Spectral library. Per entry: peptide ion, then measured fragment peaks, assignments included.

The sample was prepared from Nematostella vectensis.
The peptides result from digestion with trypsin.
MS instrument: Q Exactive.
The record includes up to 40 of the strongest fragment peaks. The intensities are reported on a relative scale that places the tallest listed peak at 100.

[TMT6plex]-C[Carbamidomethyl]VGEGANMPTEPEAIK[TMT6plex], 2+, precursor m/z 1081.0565
138.055 10
140.047 71
164.047 11
168.065 15
175.119 9
176.159 17
182.057 10
188.159 8
230.170 100 intact tag
266.078 11
284.089 9
289.093 9
298.138 9 internal PEA
307.104 22
310.139 8
325.115 14
355.193 13
362.205 18 a1
369.209 9
376.275 76 y1
390.200 55 b1
461.273 13 a2
489.268 24 b2
489.359 21 y2
546.289 8 b3
560.395 37 y3
647.336 10 a4
675.332 31 b4
732.352 20 b5
786.489 76 y5
803.390 18 b6
917.433 56 b7
1020.477 12 a8
1048.472 37 b8
1113.633 32 y8
1245.677 11
1375.612 17 b11
1724.943 10
2004.975 16
2144.075 11
Reliability: secure

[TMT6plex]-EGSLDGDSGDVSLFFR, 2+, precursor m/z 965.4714
102.055 9 imm E
110.071 11
112.087 7 imm R-NH3
120.081 22 imm F
136.075 7
140.047 14
175.119 36 y1
176.159 19
188.159 11
230.170 100 intact tag
301.242 13
329.238 27
331.216 13 a1
359.211 16 b1
376.275 34
416.233 9 b2
428.304 10
557.348 17
575.833 7
616.346 8 b4
633.425 12
640.355 13
731.374 40 b5
768.438 47 y6
790.553 55
830.444 20
903.425 22 b7
943.801 9
944.140 9
944.486 17
956.457 10 parent-H2O^2
1027.521 33 y9
1162.501 27 b10
1199.564 39 y11
1314.580 9 y12
1330.587 8 b12-H2O
1348.591 7 b12
1571.723 9 y15
1772.805 20
1774.816 17
Reliability: secure

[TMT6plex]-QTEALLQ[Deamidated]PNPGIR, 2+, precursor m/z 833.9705
110.071 29
133.042 10
136.075 16
140.047 42
164.047 11
168.065 13
175.118 47 y1
176.159 14
188.159 12
212.102 8 internal PN
230.169 100 intact tag
266.078 9
307.104 16
330.232 15 a1
358.226 28 b1
369.209 9
376.274 20
425.248 24 y4-NH3
442.275 12 y4
458.279 9
473.327 10
586.337 20
588.314 17 b3
636.342 9 y6-NH3
653.371 49 y6
659.353 25 b4
772.438 29 b5
784.917 14
801.928 10
885.522 17 b6
895.492 12 y8
1008.575 10 y9
1014.564 29 b7
1079.608 15 y10
1208.653 10 y11
1225.650 12 b9
1309.701 19 y12
1508.781 17
1509.801 48
1648.915 9
Reliability: secure

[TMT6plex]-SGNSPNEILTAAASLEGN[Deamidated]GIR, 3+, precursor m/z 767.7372
102.055 11 imm E
110.071 7
120.080 5
136.075 5
173.091 4 internal TA
175.118 18 y1
197.127 7
212.102 11 internal PN
230.169 12 intact tag
244.128 4 internal TAA
310.211 7
341.144 14 internal PNE
345.223 51 y3
376.274 6
393.699 8
441.195 4
442.239 4 y4-H2O
449.216 6
460.250 6 y4
488.265 5 b3
517.271 19 y5
557.287 4 b4-H2O
575.296 34 b4
621.829 5
646.311 12 y6
648.341 7
759.396 6 y7
786.390 12 b6
846.428 20 y8
887.438 6 a7
898.408 12 b7-NH3
915.433 100 b7
917.464 20 y9
988.502 15 y10
1028.517 36 b8
1059.536 10 y11
1141.602 11 b9
1160.586 12 y12
1224.638 6 b10-H2O
1273.662 5 y13
Reliability: secure

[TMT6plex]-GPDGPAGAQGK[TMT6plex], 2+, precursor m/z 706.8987
138.055 5
140.047 21
158.136 4
168.065 5
175.119 8
176.159 8
188.159 7
204.087 3
230.170 65 intact tag
248.181 4
259.197 5 a1
266.078 5
287.191 18 b1
307.105 5
325.116 3
355.193 6
376.275 8 y1
427.286 5
433.296 17 y2
499.270 100 b3
556.292 10 b4
561.355 12 y3
563.805 5 y10^2
632.390 8 y4
674.867 10
689.413 16 y5
696.386 3 a6
724.382 6 b6
756.397 5
781.403 7 b7
852.440 6 b8
857.502 10 y7
914.523 74 y8
980.497 7 b9
1055.527 4
1126.604 8 y10
1183.622 12
1237.638 8
1254.661 40
1394.782 9
Reliability: secure